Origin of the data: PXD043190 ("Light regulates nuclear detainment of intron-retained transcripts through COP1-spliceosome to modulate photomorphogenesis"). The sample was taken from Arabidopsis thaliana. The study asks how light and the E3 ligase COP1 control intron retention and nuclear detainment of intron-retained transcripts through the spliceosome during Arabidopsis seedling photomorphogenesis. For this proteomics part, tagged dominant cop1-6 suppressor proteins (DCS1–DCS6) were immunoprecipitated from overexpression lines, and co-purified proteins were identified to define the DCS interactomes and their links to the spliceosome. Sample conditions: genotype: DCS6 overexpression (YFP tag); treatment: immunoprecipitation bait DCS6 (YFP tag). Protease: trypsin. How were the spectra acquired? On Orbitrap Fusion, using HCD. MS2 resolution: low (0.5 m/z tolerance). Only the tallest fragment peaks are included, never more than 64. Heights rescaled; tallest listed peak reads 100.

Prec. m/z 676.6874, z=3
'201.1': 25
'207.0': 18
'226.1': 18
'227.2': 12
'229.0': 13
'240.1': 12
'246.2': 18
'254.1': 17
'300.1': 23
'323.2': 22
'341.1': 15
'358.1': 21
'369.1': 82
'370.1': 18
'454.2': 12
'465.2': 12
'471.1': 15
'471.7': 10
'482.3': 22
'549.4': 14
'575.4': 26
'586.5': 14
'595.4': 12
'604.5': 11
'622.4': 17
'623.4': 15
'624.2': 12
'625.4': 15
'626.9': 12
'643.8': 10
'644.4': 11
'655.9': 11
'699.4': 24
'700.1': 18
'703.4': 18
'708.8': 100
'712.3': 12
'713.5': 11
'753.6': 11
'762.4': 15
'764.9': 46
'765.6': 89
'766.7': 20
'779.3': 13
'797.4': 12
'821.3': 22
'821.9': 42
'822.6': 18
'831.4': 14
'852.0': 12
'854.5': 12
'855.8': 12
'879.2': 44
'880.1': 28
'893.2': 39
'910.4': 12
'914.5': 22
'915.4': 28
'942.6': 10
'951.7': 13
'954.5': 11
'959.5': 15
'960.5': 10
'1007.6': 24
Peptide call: EAADLIEDLVQKKPAAETS, almost certain
Modified residues: none | Calculated monoisotopic mass: 2027.0423 Da | Mass error: -0.9 ppm | Matched intensity: 41% | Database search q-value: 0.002 | Protein: Acyl carrier protein 4, chloroplastic (ACP4, Q9SW21) | Residues: 119-137 | Species: Arabidopsis thaliana | Order not shown by the fragments: E1-A2, E7-V10, P14-E17, T18-S19
Explained peaks: y2+ at 207.0; y6+ at 575.4; y7+ at 703.4; y8+ at 831.4; y9+ at 959.5; y13++ at 708.8; y14++ at 764.9; y15++ at 821.9; y16++ at 879.2; y17++ at 914.5; b2+ at 201.1; b3-H2O+ at 254.1; b4-H2O+ at 369.1; b5-H2O+ at 482.3; b6-H2O+ at 595.4; y11++ or y16+++ at 586.5; b4-H2O+ isotope at 370.1; y9+ isotope at 960.5